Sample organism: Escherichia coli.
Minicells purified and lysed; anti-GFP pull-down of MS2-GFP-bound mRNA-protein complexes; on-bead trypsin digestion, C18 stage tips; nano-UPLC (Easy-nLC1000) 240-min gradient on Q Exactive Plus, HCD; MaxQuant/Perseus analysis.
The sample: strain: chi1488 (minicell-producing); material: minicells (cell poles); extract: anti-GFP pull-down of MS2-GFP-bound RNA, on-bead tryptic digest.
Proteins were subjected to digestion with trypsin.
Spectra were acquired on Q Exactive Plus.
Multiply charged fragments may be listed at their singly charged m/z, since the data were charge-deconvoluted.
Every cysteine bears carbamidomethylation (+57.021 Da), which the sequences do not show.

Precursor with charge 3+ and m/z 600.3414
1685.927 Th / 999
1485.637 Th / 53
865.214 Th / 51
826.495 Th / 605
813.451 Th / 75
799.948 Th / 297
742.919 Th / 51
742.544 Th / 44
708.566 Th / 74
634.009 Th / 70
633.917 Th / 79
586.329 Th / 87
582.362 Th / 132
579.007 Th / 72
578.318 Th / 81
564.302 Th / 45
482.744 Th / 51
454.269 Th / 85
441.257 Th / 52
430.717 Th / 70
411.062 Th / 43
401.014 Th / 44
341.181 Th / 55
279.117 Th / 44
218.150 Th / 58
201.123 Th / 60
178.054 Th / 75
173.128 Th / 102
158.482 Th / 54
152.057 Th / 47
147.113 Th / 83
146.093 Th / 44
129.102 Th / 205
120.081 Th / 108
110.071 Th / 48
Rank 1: ISNIREM[Oxidation]LPVLEAVAK
Chance of being right: 90%
Share of listed intensity explained: 63%
Cleavages seen: 7 of 15
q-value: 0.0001
Protein match: Chaperonin GroEL (groEL, P0A6F7)
Fragment annotation:
1685.927 Th / 999 <y15>
1485.637 Th / 53 <?>
865.214 Th / 51 <?>
826.495 Th / 605 <y8>
813.451 Th / 75 <?>
799.948 Th / 297 <y14 2+>
742.919 Th / 51 <y13 2+>
742.544 Th / 44 <?>
708.566 Th / 74 <?>
634.009 Th / 70 <?>
633.917 Th / 79 <?>
586.329 Th / 87 <?>
582.362 Th / 132 <?>
579.007 Th / 72 <prec-CH4SO 3+>
578.318 Th / 81 <?>
564.302 Th / 45 <?>
482.744 Th / 51 <?>
454.269 Th / 85 <?>
441.257 Th / 52 <?>
430.717 Th / 70 <b7 2+>
411.062 Th / 43 <?>
401.014 Th / 44 <?>
341.181 Th / 55 <?>
279.117 Th / 44 <?>
218.150 Th / 58 <y2>
201.123 Th / 60 <b2>
178.054 Th / 75 <?>
173.128 Th / 102 <a2>
158.482 Th / 54 <?>
152.057 Th / 47 <?>
147.113 Th / 83 <y1>
146.093 Th / 44 <?>
129.102 Th / 205 <y1-H2O>
120.081 Th / 108 <?>
110.071 Th / 48 <?>